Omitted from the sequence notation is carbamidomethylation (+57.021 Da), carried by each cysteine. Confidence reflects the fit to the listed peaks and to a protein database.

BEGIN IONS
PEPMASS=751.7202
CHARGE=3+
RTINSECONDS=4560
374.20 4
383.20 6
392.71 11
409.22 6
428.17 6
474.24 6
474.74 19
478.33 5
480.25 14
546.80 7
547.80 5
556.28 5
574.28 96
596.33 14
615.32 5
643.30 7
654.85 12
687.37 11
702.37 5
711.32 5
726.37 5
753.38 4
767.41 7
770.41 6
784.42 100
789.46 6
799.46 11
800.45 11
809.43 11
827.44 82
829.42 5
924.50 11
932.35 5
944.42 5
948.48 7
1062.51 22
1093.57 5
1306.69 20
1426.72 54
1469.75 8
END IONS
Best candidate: FSAIHTGIPPAVDYPIPDSQK (very high, 99%)
Molecular formula: C104H157N25O31
Calculated mass: 2252.1477 Da
Precursor mass error: -4.0 ppm
Explained intensity: 76%
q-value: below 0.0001
Protein match: Putative aldehyde dehydrogenase-like protein C21C3 (SPBC21C3.15c, Q9P7K9)
Location: 472-492
Precursor neutral mass: 2252.139 Da
Fragment assignments: 574.28 y5, 687.37 y6, 784.42 y7, 392.71 y7^2+, 474.24 y8^2+, 1062.51 y9, 1426.72 y13, 770.41 y14^2+, 556.28 b5, 827.44 b8, 924.50 b9, 546.80 b11^2+, 596.33 b12^2+, 1306.69 b13, 1469.75 b14, 809.43 b8-18, 726.37 b14-18^2+, 480.25 int. PPAVD

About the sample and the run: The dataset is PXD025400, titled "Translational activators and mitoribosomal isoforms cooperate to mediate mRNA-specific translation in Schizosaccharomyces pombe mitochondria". Sample origin: Schizosaccharomyces pombe 927. The sample: material: mitochondria; extract: anti-cMyc immunoprecipitate. Proteolytic enzyme: trypsin. The experiment used timsTOF Pro as its mass spectrometer.